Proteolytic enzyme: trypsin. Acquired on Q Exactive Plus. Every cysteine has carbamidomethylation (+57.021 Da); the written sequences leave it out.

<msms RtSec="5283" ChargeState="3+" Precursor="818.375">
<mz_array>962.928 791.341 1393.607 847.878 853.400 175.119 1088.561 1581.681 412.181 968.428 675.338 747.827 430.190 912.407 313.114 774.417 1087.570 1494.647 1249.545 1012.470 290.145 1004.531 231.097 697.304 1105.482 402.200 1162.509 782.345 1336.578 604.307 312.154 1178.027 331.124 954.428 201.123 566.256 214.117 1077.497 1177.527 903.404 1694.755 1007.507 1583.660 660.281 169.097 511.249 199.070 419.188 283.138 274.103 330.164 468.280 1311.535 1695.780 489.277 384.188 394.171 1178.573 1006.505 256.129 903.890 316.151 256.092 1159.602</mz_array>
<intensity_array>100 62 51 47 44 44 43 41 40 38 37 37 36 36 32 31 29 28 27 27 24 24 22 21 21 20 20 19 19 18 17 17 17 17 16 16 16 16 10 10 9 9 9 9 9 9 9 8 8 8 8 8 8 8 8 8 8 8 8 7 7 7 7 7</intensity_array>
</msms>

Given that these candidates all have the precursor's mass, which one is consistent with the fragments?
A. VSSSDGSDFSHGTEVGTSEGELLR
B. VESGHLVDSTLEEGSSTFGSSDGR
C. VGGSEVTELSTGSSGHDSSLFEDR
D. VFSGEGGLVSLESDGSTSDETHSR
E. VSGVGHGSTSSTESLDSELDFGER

C, which is VGGSEVTELSTGSSGHDSSLFEDR.

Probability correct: 99%
Labelled peaks: 962.928 -> y(18)^2, 791.341 -> y(15)^2, 1393.607 -> y(13), 847.878 -> y(16)^2, 853.400 -> y(7), 175.119 -> y(1), 1581.681 -> y(15), 412.181 -> b(5)-H2O, 968.428 -> y(8), 747.827 -> y(14)^2, 430.190 -> b(5), 912.407 -> y(17)^2, 1494.647 -> y(14), 1249.545 -> y(11), 1012.470 -> y(19)^2, 290.145 -> y(2), 231.097 -> TE internal, 697.304 -> y(13)^2, 1105.482 -> y(9), 402.200 -> a(5), 1162.509 -> y(10), 782.345 -> y(15)-H2O^2, 1336.578 -> y(12), 312.154 -> EVT-H2O internal, 1178.027 -> y(23)^2 M+1, 331.124 -> GGSE internal, 954.428 -> y(18)-NH3^2, 201.123 -> VT internal, 566.256 -> y(4), 214.117 -> b(3), 1177.527 -> y(23)^2, 903.404 -> y(17)-H2O^2, 1694.755 -> y(16), 660.281 -> y(12)-NH3^2, 511.249 -> b(6)-H2O, 419.188 -> y(3), 283.138 -> b(4)-H2O, 274.103 -> GSE internal, 330.164 -> EVT internal, 903.890 -> y(17)-NH3^2, 316.151 -> SEV internal, 256.092 -> GSE-H2O internal